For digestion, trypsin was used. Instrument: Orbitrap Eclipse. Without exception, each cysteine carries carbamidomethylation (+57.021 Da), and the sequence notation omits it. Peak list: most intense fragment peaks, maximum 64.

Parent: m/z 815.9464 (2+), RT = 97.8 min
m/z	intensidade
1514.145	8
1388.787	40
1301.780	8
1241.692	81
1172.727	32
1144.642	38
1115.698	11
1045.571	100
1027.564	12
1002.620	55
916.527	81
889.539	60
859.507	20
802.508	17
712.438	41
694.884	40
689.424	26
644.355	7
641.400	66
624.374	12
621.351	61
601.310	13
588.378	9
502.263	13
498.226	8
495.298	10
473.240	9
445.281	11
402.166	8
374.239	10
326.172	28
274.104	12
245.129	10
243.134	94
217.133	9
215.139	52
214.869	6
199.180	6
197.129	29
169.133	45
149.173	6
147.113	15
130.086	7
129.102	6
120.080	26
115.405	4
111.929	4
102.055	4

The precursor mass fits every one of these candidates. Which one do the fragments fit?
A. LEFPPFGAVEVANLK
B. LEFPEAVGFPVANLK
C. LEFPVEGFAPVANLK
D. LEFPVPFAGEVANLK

C
Matched b and y ions per candidate: 8 for A, 9 for B, 13 for C and 9 for D.

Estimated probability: 99%
Marked peaks: y1 +K (147.11), y3 +NL (374.24), y4 +A (445.28), y6 +PV (641.40), y7 +A (712.44), y8 +F (859.51), y9 +G (916.53), y10 +E (1045.57), y11 +V (1144.64), y12 +P (1241.69), y12²⁺ (621.35), y13²⁺ +F (694.88), b2 +LE (243.13), y1-H2O (129.10), y1-NH3 (130.09), y6-NH3 (624.37), y10-H2O (1027.56), a2 (215.14), internal PV-CO (169.13), internal PV (197.13), internal FP-CO (217.13), internal FP (245.13), internal PVE (326.17), internal EFPV (473.24), immonium E (102.06), immonium F (120.08)